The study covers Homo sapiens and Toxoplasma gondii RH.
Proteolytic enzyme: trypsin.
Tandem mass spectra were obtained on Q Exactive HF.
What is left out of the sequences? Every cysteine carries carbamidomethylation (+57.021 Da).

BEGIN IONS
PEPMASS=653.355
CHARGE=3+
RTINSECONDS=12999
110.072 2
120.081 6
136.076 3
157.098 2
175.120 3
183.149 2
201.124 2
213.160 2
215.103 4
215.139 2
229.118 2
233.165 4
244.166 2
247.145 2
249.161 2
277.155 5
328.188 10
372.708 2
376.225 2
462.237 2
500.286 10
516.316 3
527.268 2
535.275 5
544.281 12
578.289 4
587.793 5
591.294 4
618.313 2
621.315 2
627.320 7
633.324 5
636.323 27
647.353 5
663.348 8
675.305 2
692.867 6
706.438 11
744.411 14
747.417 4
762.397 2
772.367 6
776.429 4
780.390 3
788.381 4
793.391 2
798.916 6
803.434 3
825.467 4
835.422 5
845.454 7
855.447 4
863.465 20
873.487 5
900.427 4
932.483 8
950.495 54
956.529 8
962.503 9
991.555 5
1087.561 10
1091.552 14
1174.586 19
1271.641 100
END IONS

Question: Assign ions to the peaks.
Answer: 175.120 (y1 +R); 500.286 (y4 +PLD); 663.348 (y5 +Y); 776.429 (y6 +L); 863.465 (y7 +S); 950.495 (y8 +S); 1087.561 (y9 +H); 544.281 (y9(2+)); 1174.586 (y10 +S); 587.793 (y10(2+)); 1271.641 (y11 +P); 636.323 (y11(2+)); 692.867 (y12(2+) +I); 215.103 (b2 +VD); 328.188 (b3 +L); 845.454 (y7-H2O); 932.483 (y8-H2O); 535.275 (y9-H2O(2+)); 627.320 (y11-H2O(2+)); 647.353 (precursor-H2O(3+)); 201.124 (SL internal); 213.160 (LV internal); 229.118 (DL internal); 247.145 (VF internal); 249.161 (LY-CO internal); 277.155 (LY internal); 110.072 (Imm-H); 120.081 (Imm-F); 136.076 (Imm-Y)

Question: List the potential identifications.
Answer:
1. VDLVFIPSHSSLYPLDR [firm]